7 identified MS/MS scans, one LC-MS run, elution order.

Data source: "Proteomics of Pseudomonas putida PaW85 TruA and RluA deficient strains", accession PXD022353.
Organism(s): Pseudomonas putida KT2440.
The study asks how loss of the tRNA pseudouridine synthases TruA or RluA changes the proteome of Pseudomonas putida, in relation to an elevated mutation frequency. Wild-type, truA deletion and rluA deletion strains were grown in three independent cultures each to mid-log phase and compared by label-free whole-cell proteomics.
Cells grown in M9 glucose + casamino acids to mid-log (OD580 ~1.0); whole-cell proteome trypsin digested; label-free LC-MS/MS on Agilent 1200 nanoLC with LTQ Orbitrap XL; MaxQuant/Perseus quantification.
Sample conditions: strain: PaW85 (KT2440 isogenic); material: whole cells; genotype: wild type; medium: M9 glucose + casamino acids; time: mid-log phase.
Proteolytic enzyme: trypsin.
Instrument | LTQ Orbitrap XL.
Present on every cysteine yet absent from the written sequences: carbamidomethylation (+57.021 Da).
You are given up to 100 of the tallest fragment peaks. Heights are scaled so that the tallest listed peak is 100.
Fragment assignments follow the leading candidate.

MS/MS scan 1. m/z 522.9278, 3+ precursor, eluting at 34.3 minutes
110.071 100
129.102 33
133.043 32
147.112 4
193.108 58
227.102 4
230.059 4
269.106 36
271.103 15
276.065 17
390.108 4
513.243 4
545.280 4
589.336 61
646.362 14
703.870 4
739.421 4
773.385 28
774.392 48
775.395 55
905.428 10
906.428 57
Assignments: y1 +K at 147.112 | y6 at 739.421 | y10 2+ at 589.336 | y11 2+ +N at 646.362 | y12 2+ +D at 703.870 | b2 +CD at 276.065 | b3 +N at 390.108 | y1-H2O at 129.102 | a1 at 133.043 | internal PE at 227.102 | immonium H at 110.071
Leading candidate: CDNPEIVKQHQAK, probability 90%

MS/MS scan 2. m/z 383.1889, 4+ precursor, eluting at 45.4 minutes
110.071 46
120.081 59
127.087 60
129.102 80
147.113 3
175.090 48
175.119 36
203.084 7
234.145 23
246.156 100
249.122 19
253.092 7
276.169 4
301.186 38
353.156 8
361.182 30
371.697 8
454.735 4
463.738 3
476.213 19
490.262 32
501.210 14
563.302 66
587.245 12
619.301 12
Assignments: y1 +R at 175.119 | y2 +A at 246.156 | y3 +D at 361.182 | y4 +D at 476.213 | b6 2+ at 371.697 | b8 2+ +PS at 463.738 | y5-NH3 at 587.245 | b8-H2O 2+ at 454.735 | internal TF at 249.122 | internal HD at 253.092 | internal TFHD at 501.210 | immonium H at 110.071 | immonium F at 120.081
Leading candidate: LKTFHDPSQDDAR, probability 99%

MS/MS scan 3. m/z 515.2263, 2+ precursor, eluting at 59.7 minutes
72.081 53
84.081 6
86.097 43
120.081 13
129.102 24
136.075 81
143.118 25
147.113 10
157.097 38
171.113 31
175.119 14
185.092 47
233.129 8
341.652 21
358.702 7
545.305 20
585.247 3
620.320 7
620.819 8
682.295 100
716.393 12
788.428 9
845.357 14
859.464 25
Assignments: y1 +R at 175.119 | y4 +SCY at 585.247 | y5 +P at 682.295 | y5 2+ at 341.652 | y6 +Y at 845.357 | b2 +SP at 185.092 | a2 at 157.097 | immonium Y at 136.075
Leading candidate: SPYPSCYR, probability 99%

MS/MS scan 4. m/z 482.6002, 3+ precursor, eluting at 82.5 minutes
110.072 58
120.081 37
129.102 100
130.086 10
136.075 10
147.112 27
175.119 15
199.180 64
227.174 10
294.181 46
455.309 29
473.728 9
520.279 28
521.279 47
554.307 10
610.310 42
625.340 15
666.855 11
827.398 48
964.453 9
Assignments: y1 +R at 175.119 | y5 at 554.307 | y6 +A at 625.340 | y8 +SD at 827.398 | y9 +H at 964.453 | y12 2+ +AAL at 610.310 | y13 2+ +L at 666.855 | b2 +LL at 227.174 | y9-H2O 2+ at 473.728 | a2 at 199.180 | immonium H at 110.072
Leading candidate: LLAALHSDAPQGPR, probability 99%

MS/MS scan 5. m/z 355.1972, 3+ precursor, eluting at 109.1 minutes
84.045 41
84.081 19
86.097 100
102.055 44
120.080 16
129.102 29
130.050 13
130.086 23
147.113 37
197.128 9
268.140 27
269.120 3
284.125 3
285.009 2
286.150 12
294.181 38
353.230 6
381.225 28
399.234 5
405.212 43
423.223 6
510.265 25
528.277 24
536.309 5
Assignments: y1 +K at 147.113 | y2 +F at 294.181 | y3 +E at 423.223 | y4 +L at 536.309 | b2 +ER at 286.150 | b3 +L at 399.234 | b4 +E at 528.277 | y1-H2O at 129.102 | y1-NH3 at 130.086 | y3-H2O at 405.212 | b2-H2O at 268.140 | b3-H2O at 381.225 | b4-H2O at 510.265 | a1 at 102.055 | immonium E-H2O at 84.045 | immonium K-NH3 at 84.081 | immonium L/I at 86.097 | immonium F at 120.080
Leading candidate: ERLELEFK, probability 99%

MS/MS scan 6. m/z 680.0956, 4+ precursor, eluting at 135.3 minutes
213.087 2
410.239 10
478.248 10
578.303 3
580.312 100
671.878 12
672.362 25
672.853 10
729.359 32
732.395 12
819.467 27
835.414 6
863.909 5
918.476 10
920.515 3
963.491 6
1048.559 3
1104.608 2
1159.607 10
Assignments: y7 at 819.467 | y7 2+ at 410.239 | y8 +T at 920.515 | y10 +GA at 1048.559 | b8 2+ at 478.248 | b10 2+ +LS at 578.303 | b13 2+ +MGN at 729.359 | b16 2+ +PDG at 863.909
Leading candidate: RRGEDIIDLSMGNPDGATPPHIVEK, probability 90%

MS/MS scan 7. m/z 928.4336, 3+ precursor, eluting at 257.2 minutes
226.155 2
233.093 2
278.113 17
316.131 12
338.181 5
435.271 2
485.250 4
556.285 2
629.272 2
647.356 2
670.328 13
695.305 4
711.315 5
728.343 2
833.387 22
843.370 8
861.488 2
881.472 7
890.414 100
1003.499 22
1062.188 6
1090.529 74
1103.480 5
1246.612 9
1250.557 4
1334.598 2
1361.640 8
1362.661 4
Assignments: y2 +YR at 338.181 | y3 +F at 485.250 | y4 +A at 556.285 | y5 +N at 670.328 | y6 +Y at 833.387 | y7 +G at 890.414 | y8 +L at 1003.499 | y9 +S at 1090.529 | y11 +GV at 1246.612 | y12 +D at 1361.640 | b2 +YN at 278.113 | b5 +FGF at 629.272 | b6 +V at 728.343 | b7 +D at 843.370 | b9 +PY at 1103.480 | b10 +F at 1250.557 | b6-NH3 at 711.315 | internal PYFTAD at 695.305
Leading candidate: YNFGFVDPYFTADGVSLGYNAFYR, probability 99%